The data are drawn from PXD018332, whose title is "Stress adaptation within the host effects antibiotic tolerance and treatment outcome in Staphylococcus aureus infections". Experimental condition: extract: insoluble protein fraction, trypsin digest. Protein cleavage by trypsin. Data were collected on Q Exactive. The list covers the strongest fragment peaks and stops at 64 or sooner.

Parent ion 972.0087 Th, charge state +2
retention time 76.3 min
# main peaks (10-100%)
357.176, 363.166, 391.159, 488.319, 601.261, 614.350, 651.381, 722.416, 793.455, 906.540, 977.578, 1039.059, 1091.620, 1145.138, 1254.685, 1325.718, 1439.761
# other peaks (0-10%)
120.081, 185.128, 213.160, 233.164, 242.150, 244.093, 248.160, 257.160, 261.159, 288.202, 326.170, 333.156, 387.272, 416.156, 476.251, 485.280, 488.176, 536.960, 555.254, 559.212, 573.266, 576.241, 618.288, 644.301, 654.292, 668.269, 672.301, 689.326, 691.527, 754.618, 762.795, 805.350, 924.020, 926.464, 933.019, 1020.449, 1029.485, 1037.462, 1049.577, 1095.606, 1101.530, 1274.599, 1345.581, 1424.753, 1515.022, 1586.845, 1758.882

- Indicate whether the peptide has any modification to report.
  No, nothing to report.

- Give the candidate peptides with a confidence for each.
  {"IAGDFNAYNALAAYTVLR": "firm"}

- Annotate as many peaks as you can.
  1091.62: y10
1254.69: y11
1325.72: y12
793.46: y7
1439.76: y13
906.54: y8
977.58: y9
722.42: y6
601.26: b6-17
488.32: y4
651.38: y5
357.18: b4
391.16: internal AGDF
1758.88: y16
1586.85: y14
1020.45: b10-17
185.13: b2
689.33: b7
120.08: immonium F
1037.46: b10
213.16: internal VL
244.09: internal AGD
618.29: b6
387.27: y3
288.20: y2
242.15: b3
672.30: b7-17
333.16: internal FNA

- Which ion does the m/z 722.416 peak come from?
  m/z 722.416 is y6: the last 6 residues (AYTVLR), charge 1+.